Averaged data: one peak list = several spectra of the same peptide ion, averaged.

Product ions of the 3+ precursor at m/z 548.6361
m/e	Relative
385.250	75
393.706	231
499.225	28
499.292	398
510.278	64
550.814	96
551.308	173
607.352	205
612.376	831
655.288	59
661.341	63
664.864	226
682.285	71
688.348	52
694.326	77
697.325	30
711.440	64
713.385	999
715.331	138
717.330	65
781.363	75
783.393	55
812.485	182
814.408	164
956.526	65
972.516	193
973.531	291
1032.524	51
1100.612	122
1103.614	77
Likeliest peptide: AFPDIKC(+57.02)TVLNLPR (firm, 99%)
Mods: carbamidomethylation on C7
Theoretical neutral mass: 1642.8865 Da
Share of listed intensity explained: 68%
Residues whose order the peaks leave open: A1-F2, L12-R14
Peak assignments: [(385.250, "y3"), (499.292, "y4"), (612.376, "y5"), (711.440, "y6"), (812.485, "y7"), (972.516, "y8"), (1100.612, "y9"), (550.814, "y9^2"), (607.352, "y10^2"), (664.864, "y11^2"), (713.385, "y12^2"), (715.331, "int. PDIKC(+57.02)T")]

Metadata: Taxon: Zea mays. The method of fragmentation was CID.